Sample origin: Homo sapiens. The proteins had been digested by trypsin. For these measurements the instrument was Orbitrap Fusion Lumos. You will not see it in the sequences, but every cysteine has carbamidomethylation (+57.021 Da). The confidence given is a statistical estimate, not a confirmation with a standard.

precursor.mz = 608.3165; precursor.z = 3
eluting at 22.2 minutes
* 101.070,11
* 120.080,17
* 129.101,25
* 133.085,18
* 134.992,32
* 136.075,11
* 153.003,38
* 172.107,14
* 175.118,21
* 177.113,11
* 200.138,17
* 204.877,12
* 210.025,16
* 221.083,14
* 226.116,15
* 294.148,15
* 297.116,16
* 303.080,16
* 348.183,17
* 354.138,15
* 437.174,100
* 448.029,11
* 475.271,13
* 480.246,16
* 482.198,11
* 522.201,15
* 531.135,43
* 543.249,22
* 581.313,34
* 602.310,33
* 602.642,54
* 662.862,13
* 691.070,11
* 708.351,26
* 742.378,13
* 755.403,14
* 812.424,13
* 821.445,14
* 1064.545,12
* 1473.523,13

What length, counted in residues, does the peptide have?
The peptide has 16 residues.

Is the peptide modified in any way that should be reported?
Yes. Modification list: oxidation on M15.

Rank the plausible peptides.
{"QANGQFIDKLVESVM[Oxidation]K": "high"}

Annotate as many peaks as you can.
294.148 → y2+
480.246 → y4+
708.351 → y6+
821.445 → y7+
475.271 → y8++
1064.545 → y9+
662.862 → y11++
755.403 → y13++
812.424 → y14++
129.101 → y1-H2O+
297.116 → b3-NH3+
354.138 → b4-NH3+
482.198 → b5-NH3+
101.070 → a1+
172.107 → a2+
602.310 → prec-H2O+++
602.642 → prec-NH3+++
120.080 → imm F

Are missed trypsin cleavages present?
1, located after K9.

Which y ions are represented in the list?
y2, y4, y6, y7, y8, y9, y11, y13 and y14.

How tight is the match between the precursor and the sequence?
The error is -1.0 ppm, given a calculated m/z of 608.3171.